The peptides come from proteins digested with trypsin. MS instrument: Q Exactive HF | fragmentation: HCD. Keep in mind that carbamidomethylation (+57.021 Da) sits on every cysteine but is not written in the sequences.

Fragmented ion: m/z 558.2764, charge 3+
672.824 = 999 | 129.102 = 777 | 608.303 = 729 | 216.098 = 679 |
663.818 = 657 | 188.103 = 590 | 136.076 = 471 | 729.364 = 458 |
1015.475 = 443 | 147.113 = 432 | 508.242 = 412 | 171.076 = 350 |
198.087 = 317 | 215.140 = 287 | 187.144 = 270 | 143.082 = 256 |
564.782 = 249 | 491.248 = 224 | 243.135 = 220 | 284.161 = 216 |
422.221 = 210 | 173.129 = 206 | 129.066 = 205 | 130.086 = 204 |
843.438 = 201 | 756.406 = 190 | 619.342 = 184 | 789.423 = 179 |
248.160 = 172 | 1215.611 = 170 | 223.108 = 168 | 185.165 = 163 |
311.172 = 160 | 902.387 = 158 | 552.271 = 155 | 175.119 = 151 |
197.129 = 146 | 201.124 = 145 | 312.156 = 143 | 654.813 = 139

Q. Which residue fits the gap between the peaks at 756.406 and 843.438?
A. Here the gap is 87.032, a match for serine (S) with its residue mass of 87.032.

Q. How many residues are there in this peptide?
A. Peptide length = 15 residues.

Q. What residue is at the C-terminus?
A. K = lysine.

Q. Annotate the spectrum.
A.
y1 +K 147.11
y2 +T 248.16
y4 +DQ 491.25
y5 +K 619.34
y6 +H 756.41
y7 +S 843.44
y7++ 422.22
y9 +GD 1015.48
y9++ 508.24
y10++ +L 564.78
y11 +S 1215.61
y11++ 608.30
y12++ +E 672.82
y13++ +I 729.36
b2 +NT 216.10
y1-H2O 129.10
y1-NH3 130.09
y12-H2O++ 663.82
b2-H2O 198.09
b3-H2O 311.17
b3-NH3 312.16
a2 188.10
precursor-H2O+++ 552.27
SL-CO internal 173.13
TI-CO internal 187.14
TI-H2O internal 197.13
SL internal 201.12
TI internal 215.14
IE internal 243.14

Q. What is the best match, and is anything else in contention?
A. NTIESLGDSHKDQTK - 99%

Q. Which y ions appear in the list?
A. y1, y2, y4, y5, y6, y7, y9, y10, y11, y12 and y13.

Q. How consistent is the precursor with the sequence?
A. Referenced to the computed m/z of 558.2761, the error is +0.6 ppm.

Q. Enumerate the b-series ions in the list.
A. b2.

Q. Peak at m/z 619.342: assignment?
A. Ion: y5. m/z: 619.342. Corresponds to the last 5 residues (KDQTK), charge 1+.